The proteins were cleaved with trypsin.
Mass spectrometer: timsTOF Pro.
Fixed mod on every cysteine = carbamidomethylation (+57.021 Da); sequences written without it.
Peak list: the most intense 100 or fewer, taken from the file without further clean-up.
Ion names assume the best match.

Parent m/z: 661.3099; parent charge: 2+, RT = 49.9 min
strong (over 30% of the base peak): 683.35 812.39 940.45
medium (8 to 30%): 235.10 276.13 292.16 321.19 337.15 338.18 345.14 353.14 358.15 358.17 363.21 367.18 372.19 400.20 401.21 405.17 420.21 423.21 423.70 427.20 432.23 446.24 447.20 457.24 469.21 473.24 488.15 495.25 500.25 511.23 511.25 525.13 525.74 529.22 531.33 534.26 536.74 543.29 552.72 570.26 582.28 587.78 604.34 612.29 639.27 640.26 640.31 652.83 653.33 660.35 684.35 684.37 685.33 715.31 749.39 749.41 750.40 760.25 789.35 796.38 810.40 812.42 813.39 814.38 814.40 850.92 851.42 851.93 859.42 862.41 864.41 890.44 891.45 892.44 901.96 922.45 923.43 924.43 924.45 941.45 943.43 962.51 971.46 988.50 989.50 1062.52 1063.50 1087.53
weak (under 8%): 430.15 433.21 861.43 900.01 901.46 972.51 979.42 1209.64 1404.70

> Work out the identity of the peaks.
y2 +YR (338.18), y4 +TM (570.26), y5 +L (683.35), y6 +E (812.39), y7 +Q (940.45), b2 +AY (235.10), b5 +FQE (639.27), internal FQE (405.17), y5 isotope (684.35), y6 isotope (813.39), y7 isotope (941.45)

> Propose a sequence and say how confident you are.
AYFQELTMYR, 99%

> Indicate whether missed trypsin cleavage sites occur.
No site was missed.

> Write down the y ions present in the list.
y2, y4, y5, y6 and y7.

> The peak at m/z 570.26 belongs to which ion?
m/z 570.26 is due to y4, that is, the last 4 residues (TMYR), charge 1+.

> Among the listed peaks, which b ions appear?
b2 and b5.